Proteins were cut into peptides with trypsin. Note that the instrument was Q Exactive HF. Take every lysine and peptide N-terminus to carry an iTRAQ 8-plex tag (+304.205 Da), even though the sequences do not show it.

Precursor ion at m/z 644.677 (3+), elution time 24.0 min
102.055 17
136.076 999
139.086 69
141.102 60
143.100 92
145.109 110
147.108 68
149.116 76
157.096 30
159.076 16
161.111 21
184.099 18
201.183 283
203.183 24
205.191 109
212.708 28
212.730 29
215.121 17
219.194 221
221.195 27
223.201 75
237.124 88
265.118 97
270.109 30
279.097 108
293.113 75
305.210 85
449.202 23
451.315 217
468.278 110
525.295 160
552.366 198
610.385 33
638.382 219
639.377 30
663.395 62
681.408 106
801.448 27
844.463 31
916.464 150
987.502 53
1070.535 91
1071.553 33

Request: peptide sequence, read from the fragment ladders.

The precursor sits at m/z 644.677 with charge 3+, so the neutral mass is 1931.009 Da.

Reading the y ions from the C-terminus, with water plus a proton (19.018) as the start:
y1 451.315: +432.297 = K(+304.21)
y2 552.366: +101.051 = T
y3 681.408: +129.042 = E
y4 844.463: +163.055 = Y
Remaining mass between the last y ion and MH+: 1087.55 = residues not identified by this step

b ladder from the N-terminus, baseline proton = 1.007:
b1 468.278: +467.271 = Y with the terminal +304.21
b2 525.295: +57.017 = G
b3 638.382: +113.087 = L/I
b4 801.448: +163.066 = Y
b5 916.464: +115.016 = D
b6 987.502: +71.038 = A

From b 987.502, y 844.463 and the neutral mass: 101.06 = T

The matching sequence is YGLYDATYETK, which has a calculated mass of 1931.014 Da. The masses do not tell L from I, so that choice is not read from the ladders.

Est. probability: 99%
Assignments: imm(E) = 102.055; imm(Y) = 136.076; int. TY-CO = 237.124; int. TY = 265.118; int. YD = 279.097; int. YE = 293.113; intact tag = 305.210; int. GLYD = 449.202; y1+ = 451.315; b1+ = 468.278; b2+ = 525.295; y2+ = 552.366; a3+ = 610.385; b3+ = 638.382; y3-H2O+ = 663.395; y3+ = 681.408; b4+ = 801.448; y4+ = 844.463; b5+ = 916.464; b6+ = 987.502; b7-H2O+ = 1070.535